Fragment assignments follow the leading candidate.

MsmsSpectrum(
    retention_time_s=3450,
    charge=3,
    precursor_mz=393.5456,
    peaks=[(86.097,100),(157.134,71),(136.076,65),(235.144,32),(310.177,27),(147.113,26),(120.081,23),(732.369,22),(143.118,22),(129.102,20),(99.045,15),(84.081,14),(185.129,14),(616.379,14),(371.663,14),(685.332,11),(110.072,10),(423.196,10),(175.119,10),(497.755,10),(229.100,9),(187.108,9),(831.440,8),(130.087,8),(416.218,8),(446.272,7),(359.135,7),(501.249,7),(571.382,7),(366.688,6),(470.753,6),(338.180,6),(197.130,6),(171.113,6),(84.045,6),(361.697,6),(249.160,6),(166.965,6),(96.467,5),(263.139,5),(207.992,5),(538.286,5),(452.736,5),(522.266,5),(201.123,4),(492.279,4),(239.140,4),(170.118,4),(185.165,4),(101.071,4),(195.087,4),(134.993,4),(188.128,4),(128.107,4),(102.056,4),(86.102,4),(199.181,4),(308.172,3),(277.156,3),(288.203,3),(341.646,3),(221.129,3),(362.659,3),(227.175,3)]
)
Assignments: 86.097 immonium L/I, 157.134 a2, 136.076 immonium Y, 235.144 int(YV-CO), 310.177 y2, 147.113 y1, 732.369 y6, 129.102 y1-H2O, 84.081 immonium K-NH3, 185.129 b2, 110.072 immonium H, 423.196 int(GHLD), 497.755 y8++, 831.440 y7, 130.087 y1-NH3, 416.218 y7++, 366.688 y6++, 338.180 y5++, 249.160 int(LY-CO), 263.139 int(YV), 538.286 y4, 195.087 int(GH), 308.172 int(GHL), 277.156 int(LY)
Ranking:
1. ALYVGHLDYK | very strong, 99%
Modified residues: none
Formula: C56H83N13O15
Share of listed intensity explained: 64%
Bonds covered: 7 of 9
Protein: Ribosomal RNA-processing protein 8 (WBGene00091853, A0A2A6BI13)
Residues: 206-215
Measured neutral mass: 1177.615 Da
Residues whose order the peaks leave open: A1-L2, L7-D8

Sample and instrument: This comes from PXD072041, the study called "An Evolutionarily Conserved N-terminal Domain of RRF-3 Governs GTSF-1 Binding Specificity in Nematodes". Species listed for the study: Caenorhabditis briggsae and Pristionchus pacificus. Conditions of this sample: material: whole animals (gravid adults); genotype: wild type; treatment: IgG control (rabbit IgG); time: adult; extract: immunoprecipitation. Digested with trypsin. These are HCD spectra acquired on Q Exactive Plus.